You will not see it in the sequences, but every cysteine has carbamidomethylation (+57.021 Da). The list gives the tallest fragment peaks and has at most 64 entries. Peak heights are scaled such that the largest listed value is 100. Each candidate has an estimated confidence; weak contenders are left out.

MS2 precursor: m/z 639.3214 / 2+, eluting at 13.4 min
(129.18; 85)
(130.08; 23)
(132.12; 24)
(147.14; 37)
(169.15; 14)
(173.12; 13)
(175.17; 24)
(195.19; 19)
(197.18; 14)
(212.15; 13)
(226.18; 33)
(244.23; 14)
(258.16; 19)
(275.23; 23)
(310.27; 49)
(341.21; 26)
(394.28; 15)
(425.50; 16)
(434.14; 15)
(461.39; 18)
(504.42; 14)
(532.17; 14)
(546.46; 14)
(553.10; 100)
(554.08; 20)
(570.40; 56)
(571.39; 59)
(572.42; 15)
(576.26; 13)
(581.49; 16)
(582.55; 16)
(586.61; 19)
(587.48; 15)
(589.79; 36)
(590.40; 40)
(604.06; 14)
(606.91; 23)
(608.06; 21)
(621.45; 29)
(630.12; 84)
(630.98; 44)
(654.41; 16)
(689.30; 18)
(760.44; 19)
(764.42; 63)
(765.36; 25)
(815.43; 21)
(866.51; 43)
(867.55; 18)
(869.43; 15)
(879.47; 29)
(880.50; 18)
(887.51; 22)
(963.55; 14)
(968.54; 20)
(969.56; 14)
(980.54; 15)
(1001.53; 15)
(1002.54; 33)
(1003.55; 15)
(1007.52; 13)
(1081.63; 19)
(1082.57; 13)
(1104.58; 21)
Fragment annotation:
- 147.14: y1 +K
- 310.27: y2 +Y
- 654.41: y5 +KTD
- 866.51: y7 +PD
- 980.54: y8 +N
- 1081.63: y9 +T
- 589.79: y10(2+) +P
- 197.18: b2 +VP
- 968.54: b9
- 129.18: y1-18
- 963.55: y8-17
- 394.28: b4-18
- 169.15: a2
- 630.12: parent-18(2+)
- 867.55: y7+i
- 969.56: b9+i
- 1082.57: y9+i
Possible identities: {"VPTNPDKTDYK": 0.99}
PTMs: none
Observed mass: 1276.628 Da
Order taken from the database: P5-D6, K7-D9

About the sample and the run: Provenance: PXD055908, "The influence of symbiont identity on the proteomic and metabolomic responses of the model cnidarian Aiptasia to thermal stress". Sample origin: Exaiptasia diaphana. Experimental condition: material: host tissue fraction (symbionts removed). The enzyme used for digestion was trypsin. The instrument was Orbitrap Fusion Lumos, and the fragmentation method was HCD. Fragment m/z values are accurate only to about 0.5.